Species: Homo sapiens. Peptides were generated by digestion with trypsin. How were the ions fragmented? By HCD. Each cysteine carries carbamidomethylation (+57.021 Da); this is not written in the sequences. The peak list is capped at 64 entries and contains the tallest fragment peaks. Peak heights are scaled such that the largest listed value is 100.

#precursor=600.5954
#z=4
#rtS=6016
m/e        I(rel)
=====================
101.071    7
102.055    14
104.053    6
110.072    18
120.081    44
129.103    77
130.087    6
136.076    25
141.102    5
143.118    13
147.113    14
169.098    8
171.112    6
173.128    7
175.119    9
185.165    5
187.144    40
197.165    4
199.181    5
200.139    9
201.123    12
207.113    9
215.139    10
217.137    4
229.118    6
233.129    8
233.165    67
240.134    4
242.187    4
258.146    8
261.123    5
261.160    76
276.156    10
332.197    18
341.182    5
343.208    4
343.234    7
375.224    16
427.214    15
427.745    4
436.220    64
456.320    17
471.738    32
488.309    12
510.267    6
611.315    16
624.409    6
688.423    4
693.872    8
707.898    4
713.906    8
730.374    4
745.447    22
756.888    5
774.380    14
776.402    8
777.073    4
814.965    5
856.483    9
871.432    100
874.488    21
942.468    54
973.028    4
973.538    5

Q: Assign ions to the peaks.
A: [(102.055, "immonium E"), (104.053, "immonium M"), (129.103, "y1-H2O"), (130.087, "y1-NH3"), (147.113, "y1"), (187.144, "a2"), (215.139, "b2"), (258.146, "y2-H2O"), (276.156, "y2"), (343.234, "b3"), (375.224, "y3"), (427.745, "b8-H2O^2+"), (456.320, "b4"), (488.309, "y4"), (624.409, "b6"), (688.423, "y6"), (707.898, "y14^2+"), (713.906, "b14^2+"), (745.447, "y7"), (814.965, "y16^2+"), (856.483, "b17^2+"), (874.488, "y8")]

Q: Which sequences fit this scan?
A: TLKIPAM(ox)TIAKNAGVEGSLIVEK (99%)

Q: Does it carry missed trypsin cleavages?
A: Cleavage was missed after K3 and K11, for a total of 2.

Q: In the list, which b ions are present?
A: b2, b3, b4, b6, b14 and b17.